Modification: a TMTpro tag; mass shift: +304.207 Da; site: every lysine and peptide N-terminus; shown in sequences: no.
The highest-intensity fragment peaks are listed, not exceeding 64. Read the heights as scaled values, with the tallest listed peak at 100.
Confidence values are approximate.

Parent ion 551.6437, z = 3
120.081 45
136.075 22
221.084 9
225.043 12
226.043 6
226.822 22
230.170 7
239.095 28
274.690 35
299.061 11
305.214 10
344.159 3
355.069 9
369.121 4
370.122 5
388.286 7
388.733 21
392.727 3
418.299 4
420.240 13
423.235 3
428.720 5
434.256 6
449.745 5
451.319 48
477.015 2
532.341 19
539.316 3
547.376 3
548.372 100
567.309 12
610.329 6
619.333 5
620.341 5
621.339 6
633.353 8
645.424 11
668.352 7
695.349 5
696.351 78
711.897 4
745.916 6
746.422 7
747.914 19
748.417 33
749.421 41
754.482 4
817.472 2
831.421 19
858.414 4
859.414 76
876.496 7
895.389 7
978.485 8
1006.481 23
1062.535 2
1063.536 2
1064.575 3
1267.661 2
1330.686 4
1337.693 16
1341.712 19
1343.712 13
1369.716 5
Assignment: DFEYFVPK
Confidence: very strong, 99%
Other candidates: none
Modifications: only the fixed ones
Molecular formula: C68[13C]14H119N11[15N]4O20
Cleavages seen: 7 of 7
Protein match: Endonuclease/exonuclease/phosphatase domain-containing protein (Bd3586, Q6MHG0)
Measured neutral mass: 1651.909 Da
Interpreted peaks:
120.081 45 immonium F
136.075 22 immonium Y
221.084 9 ?
225.043 12 ?
226.043 6 ?
226.822 22 ?
230.170 7 ?
239.095 28 ?
274.690 35 y2 2+
299.061 11 ?
305.214 10 tag ion
344.159 3 ?
355.069 9 ?
369.121 4 ?
370.122 5 ?
388.286 7 ?
388.733 21 ?
392.727 3 ?
418.299 4 ?
420.240 13 b1
423.235 3 ?
428.720 5 ?
434.256 6 ?
449.745 5 ?
451.319 48 y1
477.015 2 ?
532.341 19 ?
539.316 3 a2
547.376 3 ?
548.372 100 y2
567.309 12 b2
610.329 6 ?
619.333 5 ?
620.341 5 ?
621.339 6 ?
633.353 8 ?
645.424 11 ?
668.352 7 a3
695.349 5 ?
696.351 78 b3
711.897 4 ?
745.916 6 ?
746.422 7 ?
747.914 19 ?
748.417 33 ?
749.421 41 ?
754.482 4 ?
817.472 2 ?
831.421 19 a4
858.414 4 ?
859.414 76 b4
876.496 7 ?
895.389 7 ?
978.485 8 a5
1006.481 23 b5
1062.535 2 ?
1063.536 2 ?
1064.575 3 ?
1267.661 2 ?
1330.686 4 ?
1337.693 16 ?
1341.712 19 ?
1343.712 13 ?
1369.716 5 ?

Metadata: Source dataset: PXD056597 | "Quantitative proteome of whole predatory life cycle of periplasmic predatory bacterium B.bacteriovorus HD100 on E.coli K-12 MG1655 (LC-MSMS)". The material is from Bdellovibrio bacteriovorus HD100. Sample conditions: strain: HD100 and K-12 MG1655; material: cell pellet; genotype: wild type; medium: Ca/HEPES buffer. The sample was digested using trypsin. Acquisition instrument: Orbitrap Fusion Lumos.